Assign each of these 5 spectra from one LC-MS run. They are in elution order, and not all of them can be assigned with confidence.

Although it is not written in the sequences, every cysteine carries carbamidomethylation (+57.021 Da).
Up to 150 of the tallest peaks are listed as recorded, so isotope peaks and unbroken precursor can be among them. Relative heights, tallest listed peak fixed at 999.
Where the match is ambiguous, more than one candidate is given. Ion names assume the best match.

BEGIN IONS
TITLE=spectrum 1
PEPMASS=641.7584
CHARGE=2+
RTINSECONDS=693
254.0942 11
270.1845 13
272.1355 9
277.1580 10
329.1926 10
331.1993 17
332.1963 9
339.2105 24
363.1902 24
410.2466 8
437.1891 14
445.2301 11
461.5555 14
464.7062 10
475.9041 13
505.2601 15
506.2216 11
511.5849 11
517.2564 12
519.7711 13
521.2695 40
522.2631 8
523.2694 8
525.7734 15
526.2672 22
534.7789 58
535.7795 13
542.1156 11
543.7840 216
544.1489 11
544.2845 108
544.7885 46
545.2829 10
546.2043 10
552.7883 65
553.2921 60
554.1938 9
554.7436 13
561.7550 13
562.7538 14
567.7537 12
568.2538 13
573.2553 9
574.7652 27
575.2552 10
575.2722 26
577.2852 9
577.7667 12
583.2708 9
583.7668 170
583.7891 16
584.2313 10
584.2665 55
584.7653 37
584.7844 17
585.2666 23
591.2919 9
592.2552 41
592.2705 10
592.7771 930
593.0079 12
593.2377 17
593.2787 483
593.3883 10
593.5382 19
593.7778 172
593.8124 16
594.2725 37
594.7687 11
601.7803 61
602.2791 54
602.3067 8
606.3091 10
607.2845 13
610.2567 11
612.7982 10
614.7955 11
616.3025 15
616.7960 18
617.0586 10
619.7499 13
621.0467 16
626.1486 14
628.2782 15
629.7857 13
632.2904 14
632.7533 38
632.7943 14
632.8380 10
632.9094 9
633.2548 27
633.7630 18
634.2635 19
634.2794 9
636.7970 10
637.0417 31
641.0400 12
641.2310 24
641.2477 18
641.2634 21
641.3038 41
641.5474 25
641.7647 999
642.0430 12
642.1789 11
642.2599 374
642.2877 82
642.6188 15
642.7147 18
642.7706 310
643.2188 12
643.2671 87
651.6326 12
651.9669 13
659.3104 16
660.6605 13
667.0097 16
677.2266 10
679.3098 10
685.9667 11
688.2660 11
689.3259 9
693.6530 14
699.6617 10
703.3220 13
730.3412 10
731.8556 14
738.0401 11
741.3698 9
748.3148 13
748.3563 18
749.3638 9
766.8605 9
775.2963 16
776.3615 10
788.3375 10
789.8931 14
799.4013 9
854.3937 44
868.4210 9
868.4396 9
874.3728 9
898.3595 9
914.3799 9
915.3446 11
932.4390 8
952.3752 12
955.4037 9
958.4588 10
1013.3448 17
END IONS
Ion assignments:
- y5, 521.2695
- y6 +S[+79.9663], 688.2660
- y7 +S, 775.2963
- y9 +S[+79.9663]A, 1013.3448
- b3 +RLS[+79.9663], 437.1891
- y8-H3PO4, 748.3563
- y9-H3PO4, 915.3446
- b3-H3PO4, 339.2105
- b4-H3PO4, 410.2466
- b10-NH3 2+, 546.2043
- p-H3PO4 2+, 592.7771
- p-H2O 2+, 632.7533
- p 2+, 641.7647
- p-H3PO4 2+ iso1, 593.2787
- p-H3PO4 2+ iso2, 593.7778
- y8-H3PO4 iso1, 749.3638
Sequence: RLS[+79.9663]ASS[+79.9663]TGSTR
Confidence in the match: 0.80
Competing matches: RLS[+79.9663]AS[+79.9663]STGSTR (0.05); RLS[+79.9663]ASSTGS[+79.9663]TR (0.05)
The site of the modification is ambiguous.

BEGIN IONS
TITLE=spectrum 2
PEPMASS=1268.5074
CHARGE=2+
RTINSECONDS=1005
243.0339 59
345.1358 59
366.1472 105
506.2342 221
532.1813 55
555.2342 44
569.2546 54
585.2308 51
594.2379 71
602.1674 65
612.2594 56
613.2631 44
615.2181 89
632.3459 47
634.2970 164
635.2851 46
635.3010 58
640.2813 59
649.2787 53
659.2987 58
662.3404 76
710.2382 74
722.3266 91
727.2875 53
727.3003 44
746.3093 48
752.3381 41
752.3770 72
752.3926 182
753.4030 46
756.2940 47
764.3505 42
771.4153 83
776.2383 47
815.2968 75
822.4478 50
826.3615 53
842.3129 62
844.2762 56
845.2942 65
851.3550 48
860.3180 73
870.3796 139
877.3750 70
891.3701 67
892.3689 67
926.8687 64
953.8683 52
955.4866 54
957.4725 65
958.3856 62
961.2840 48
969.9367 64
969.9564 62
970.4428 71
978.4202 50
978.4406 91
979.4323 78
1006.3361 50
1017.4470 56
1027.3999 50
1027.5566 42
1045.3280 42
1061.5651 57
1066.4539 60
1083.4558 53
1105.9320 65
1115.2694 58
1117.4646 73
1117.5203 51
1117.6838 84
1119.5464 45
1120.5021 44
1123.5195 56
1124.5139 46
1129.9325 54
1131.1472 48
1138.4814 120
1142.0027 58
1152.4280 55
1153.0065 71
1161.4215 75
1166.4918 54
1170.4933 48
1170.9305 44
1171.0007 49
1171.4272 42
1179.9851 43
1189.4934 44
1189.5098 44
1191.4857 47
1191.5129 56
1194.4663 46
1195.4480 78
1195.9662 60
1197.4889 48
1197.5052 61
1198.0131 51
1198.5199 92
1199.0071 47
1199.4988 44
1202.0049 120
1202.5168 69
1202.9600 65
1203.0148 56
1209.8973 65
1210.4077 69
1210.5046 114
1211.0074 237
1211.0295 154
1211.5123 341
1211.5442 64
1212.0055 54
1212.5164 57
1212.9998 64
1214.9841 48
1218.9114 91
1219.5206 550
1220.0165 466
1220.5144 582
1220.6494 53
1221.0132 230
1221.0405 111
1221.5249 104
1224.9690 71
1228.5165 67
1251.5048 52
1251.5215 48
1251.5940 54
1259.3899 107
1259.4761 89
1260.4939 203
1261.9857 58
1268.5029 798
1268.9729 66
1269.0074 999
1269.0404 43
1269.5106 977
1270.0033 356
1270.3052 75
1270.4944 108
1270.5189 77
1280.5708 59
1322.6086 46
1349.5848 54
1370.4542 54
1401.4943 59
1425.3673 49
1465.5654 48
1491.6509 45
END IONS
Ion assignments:
- y4, 506.2342
- y5 +Q, 634.2970
- y7 +NE, 877.3750
- y8 +T, 978.4406
- y13, 1491.6509
- y21 2+, 1211.0074
- b9, 1045.3280
- b21 2+, 1195.4480
- y6-NH3, 746.3093
- y18-H2O 2+, 1017.4470
- y21-H2O 2+, 1202.0049
- b6-H2O, 710.2382
- b8-H3PO4, 860.3180
- b11-H3PO4, 1117.4646
- p-H3PO4 2+, 1219.5206
- p-H2O 2+, 1259.4761
- p 2+, 1268.5029
- int. TNE, 345.1358
- int. NEQC, 532.1813
- y5 iso1, 635.3010
- y21-H2O 2+ iso1, 1202.5168
- y21-H2O 2+ iso2, 1203.0148
- y21 2+ iso1, 1211.5123
- y21 2+ iso2, 1212.0055
- y21 2+ iso3, 1212.5164
- p-H3PO4 2+ iso1, 1220.0165
- p-H3PO4 2+ iso2, 1220.5144
- p-H3PO4 2+ iso3, 1221.0132
- p 2+ iso1, 1269.0074
- p 2+ iso2, 1269.5106
- p 2+ iso3, 1270.0033
Sequence: DTTS[+79.9663]DKDDSLGSQQTNEQCAQK
Confidence in the match: 0.30
Competing matches: DTTSDKDDS[+79.9663]LGSQQTNEQCAQK (0.20); DT[+79.9663]TSDKDDSLGSQQTNEQCAQK (0.15); DTT[+79.9663]SDKDDSLGSQQTNEQCAQK (0.15)
The site of the modification is ambiguous.

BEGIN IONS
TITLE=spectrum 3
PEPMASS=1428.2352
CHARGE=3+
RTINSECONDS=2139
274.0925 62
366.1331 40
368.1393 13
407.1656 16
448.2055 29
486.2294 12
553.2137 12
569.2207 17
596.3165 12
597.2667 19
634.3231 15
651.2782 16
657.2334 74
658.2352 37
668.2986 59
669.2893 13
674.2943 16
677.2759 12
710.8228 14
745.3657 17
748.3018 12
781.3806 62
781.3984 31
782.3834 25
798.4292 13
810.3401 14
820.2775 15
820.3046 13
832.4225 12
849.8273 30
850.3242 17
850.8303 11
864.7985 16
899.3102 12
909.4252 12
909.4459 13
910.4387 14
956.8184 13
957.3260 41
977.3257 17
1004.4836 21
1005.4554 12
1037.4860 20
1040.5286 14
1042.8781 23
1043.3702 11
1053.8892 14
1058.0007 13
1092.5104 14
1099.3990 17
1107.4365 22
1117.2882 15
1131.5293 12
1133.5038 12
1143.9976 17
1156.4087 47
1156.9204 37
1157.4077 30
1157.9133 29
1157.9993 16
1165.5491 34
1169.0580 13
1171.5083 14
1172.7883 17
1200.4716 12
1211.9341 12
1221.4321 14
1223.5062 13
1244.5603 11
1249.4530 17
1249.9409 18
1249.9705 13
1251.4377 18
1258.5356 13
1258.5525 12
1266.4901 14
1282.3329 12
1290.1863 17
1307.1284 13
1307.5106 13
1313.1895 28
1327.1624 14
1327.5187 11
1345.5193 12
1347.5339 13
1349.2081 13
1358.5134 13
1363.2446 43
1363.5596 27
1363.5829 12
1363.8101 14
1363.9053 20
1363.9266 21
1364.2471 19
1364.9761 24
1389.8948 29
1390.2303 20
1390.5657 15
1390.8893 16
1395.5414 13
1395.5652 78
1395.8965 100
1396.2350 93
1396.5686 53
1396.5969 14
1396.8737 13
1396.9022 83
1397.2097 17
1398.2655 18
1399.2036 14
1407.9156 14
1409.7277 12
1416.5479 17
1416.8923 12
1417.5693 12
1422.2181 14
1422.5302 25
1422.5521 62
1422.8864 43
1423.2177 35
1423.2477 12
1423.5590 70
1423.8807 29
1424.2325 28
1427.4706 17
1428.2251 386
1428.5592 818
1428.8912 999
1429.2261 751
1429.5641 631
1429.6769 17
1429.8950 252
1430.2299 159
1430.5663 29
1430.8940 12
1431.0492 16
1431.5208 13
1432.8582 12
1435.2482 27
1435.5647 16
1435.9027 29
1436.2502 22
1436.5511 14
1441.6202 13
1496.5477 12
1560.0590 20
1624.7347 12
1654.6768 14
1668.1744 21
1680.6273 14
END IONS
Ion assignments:
- y4, 448.2055
- y7 +RVE, 832.4225
- y9 +GD, 1004.4836
- y10 +E, 1133.5038
- y19 2+, 1099.3990
- y21 2+ +GG, 1156.4087
- y23 2+ +GE, 1249.4530
- y37 3+, 1345.5193
- b5, 597.2667
- b6 +A, 668.2986
- b7 +I, 781.3806
- b8 +Q, 909.4459
- b9 +Q, 1037.4860
- b10 +Q, 1165.5491
- y11-H2O, 1244.5603
- y15-H3PO4 2+, 849.8273
- y21-H3PO4 2+, 1107.4365
- y22-H2O 2+, 1211.9341
- y23-H3PO4 2+, 1200.4716
- b6-NH3, 651.2782
- p-H3PO4 3+, 1395.5652
- p-H2O 3+, 1422.2181
- p-NH3 3+, 1422.5521
- p 3+, 1428.2251
- b7 iso1, 782.3834
- y15-H3PO4 2+ iso1, 850.3242
- y15-H3PO4 2+ iso2, 850.8303
- y21 2+ iso1, 1156.9204
- p-H3PO4 3+ iso1, 1395.8965
- p-H3PO4 3+ iso2, 1396.2350
- p-H3PO4 3+ iso3, 1396.5686
- p-NH3 3+ iso1, 1422.8864
- p-NH3 3+ iso2, 1423.2177
- p-NH3 3+ iso3, 1423.5590
- p 3+ iso1, 1428.5592
- p 3+ iso2, 1428.8912
- p 3+ iso3, 1429.2261
Sequence: FTGYQAIQQQSSSETEGEGGNTADAS[+79.9663]S[+79.9663]EEEGDRVEEDGK
Confidence in the match: 0.85
Formula: C165H254N48O82P2 | Bond coverage: 14 of 38 | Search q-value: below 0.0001

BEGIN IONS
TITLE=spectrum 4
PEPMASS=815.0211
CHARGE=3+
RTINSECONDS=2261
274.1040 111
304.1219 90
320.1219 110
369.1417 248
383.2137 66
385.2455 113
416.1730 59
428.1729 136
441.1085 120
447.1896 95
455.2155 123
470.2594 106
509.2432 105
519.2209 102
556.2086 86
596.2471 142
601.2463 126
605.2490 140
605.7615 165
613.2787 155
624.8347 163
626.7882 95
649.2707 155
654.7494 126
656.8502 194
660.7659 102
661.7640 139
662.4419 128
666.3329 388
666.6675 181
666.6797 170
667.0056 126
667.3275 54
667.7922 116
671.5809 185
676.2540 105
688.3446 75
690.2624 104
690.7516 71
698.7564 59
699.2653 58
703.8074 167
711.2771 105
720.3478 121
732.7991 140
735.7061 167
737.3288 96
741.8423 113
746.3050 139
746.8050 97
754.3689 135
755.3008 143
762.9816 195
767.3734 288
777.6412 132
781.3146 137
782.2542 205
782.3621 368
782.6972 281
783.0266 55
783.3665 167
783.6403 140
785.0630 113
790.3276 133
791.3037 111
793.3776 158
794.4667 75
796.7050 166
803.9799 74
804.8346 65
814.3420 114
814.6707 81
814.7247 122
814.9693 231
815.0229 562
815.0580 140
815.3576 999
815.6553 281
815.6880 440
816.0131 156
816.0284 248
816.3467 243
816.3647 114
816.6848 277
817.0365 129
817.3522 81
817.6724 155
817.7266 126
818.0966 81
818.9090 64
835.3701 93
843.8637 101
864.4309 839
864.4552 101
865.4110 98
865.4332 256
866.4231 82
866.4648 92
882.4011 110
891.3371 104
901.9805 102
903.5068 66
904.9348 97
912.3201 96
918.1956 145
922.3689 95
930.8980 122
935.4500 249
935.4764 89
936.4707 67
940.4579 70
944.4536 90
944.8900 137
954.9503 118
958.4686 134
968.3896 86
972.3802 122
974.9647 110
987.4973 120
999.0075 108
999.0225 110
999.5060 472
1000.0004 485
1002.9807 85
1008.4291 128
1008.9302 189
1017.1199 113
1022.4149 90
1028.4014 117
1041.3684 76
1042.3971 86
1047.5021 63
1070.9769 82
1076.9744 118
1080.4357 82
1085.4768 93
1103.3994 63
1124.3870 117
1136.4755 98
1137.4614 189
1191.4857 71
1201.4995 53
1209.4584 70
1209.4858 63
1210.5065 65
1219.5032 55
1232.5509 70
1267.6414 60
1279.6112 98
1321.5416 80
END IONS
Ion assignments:
- y6, 666.3329
- y7 +T, 767.3734
- y8 +P, 864.4309
- y9 +A, 935.4764
- y12 2+ +LSL, 624.8347
- y18 2+, 904.9348
- y21 2+ +S[+79.9663]PP, 1085.4768
- b3 +SAD, 274.1040
- b4 +S[+79.9663], 441.1085
- b11, 1124.3870
- y19-H2O 2+, 944.4536
- y21-NH3 2+, 1076.9744
- b13-H3PO4, 1210.5065
- p-H3PO4 3+, 782.3621
- p 3+, 815.0229
- int. ALSL, 385.2455
- p-H3PO4 3+ iso1, 782.6972
- p-H3PO4 3+ iso2, 783.0266
- p 3+ iso1, 815.3576
- p 3+ iso2, 815.6880
- p 3+ iso3, 816.0284
- y8 iso1, 865.4332
Sequence: SADS[+79.9663]PPGCSGQALSLAPTPAEHGR
Confidence in the match: 0.60
Competing matches: SADSPPGCS[+79.9663]GQALSLAPTPAEHGR (0.15); SADSPPGCSGQALS[+79.9663]LAPTPAEHGR (0.10); S[+79.9663]ADSPPGCSGQALSLAPTPAEHGR (0.05)
The site of the modification is ambiguous.

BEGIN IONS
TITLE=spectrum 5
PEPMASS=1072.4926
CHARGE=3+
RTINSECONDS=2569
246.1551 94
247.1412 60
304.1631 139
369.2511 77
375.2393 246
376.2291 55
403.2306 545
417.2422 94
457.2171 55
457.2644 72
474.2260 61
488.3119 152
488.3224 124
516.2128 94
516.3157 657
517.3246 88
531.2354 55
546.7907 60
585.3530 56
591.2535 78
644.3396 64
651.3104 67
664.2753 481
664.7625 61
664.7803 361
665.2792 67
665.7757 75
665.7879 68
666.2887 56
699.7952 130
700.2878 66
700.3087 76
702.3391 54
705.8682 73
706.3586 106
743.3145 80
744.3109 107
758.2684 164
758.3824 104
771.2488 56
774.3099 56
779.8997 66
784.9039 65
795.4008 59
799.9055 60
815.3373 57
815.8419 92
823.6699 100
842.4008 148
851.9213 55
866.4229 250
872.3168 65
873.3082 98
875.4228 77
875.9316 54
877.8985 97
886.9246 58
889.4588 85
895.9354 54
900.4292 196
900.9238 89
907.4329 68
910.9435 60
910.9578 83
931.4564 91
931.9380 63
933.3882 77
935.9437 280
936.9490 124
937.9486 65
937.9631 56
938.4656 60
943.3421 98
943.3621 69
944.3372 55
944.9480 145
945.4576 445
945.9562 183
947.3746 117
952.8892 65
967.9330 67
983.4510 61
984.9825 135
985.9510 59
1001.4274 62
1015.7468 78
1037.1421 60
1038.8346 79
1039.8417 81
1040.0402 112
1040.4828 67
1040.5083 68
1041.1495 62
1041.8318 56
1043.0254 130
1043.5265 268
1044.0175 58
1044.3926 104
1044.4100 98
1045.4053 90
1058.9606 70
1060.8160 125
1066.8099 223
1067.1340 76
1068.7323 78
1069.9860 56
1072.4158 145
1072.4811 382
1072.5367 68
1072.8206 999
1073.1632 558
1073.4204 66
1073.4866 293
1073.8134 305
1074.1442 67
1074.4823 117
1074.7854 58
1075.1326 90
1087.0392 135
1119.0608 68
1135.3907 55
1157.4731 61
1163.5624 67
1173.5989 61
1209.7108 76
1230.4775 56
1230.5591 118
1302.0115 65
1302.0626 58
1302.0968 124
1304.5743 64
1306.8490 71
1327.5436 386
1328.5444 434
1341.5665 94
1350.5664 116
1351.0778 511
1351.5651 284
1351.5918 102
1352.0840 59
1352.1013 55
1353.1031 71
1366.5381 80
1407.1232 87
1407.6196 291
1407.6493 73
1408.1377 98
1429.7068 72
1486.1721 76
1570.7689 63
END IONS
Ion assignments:
- y2 +AR, 246.1551
- y6, 758.2684
- y7 +N, 872.3168
- y8 +A, 943.3421
- y9 +T, 1044.3926
- y11 +VS, 1230.4775
- y12 +P, 1327.5436
- y12 2+, 664.2753
- y13 2+ +A, 699.7952
- y14 2+ +S, 743.3145
- y16 2+ +GS, 815.3373
- y25 2+, 1302.0626
- y26 2+ +P, 1350.5664
- y27 2+ +I, 1407.1232
- b2 +FV, 247.1412
- b3 +G, 304.1631
- b4 +V, 403.2306
- b5 +I, 516.3157
- b14 2+, 758.3824
- b19 2+, 944.9480
- b21 2+ +PV, 1043.0254
- y26-H2O 2+, 1341.5665
- y28-H3PO4 2+, 1407.6493
- b13-H2O 2+, 705.8682
- b13-NH3 2+, 706.3586
- b15-H2O 2+, 784.9039
- b18-H2O 2+, 900.4292
- b19-H2O 2+, 935.9437
- b20-NH3 2+, 984.9825
- b24-H2O 2+, 1163.5624
- b26-NH3 2+, 1304.5743
- a4, 375.2393
- a5, 488.3224
- p-H3PO4 3+, 1039.8417
- p-NH3 3+, 1066.8099
- p 3+, 1072.4811
- y12 2+ iso1, 664.7803
- y12 2+ iso2, 665.2792
- y12 2+ iso3, 665.7757
- y16 2+ iso1, 815.8419
- b18-H2O 2+ iso1, 900.9238
- y8 iso1, 944.3372
- b21 2+ iso1, 1043.5265
- y9 iso1, 1045.4053
- p 3+ iso1, 1072.8206
- p 3+ iso2, 1073.1632
- y12 iso1, 1328.5444
Sequence: FVGVIPQYHSSVNSAGSSAPVSTANS[+79.9663]TEDAR
Confidence in the match: 0.65
Competing matches: FVGVIPQYHSSVNSAGSSAPVSTANST[+79.9663]EDAR (0.25)
The site of the modification is ambiguous.

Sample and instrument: Sample organism: Homo sapiens. Digestion: trypsin. The mass spectrometer used for acquisition was autoflex.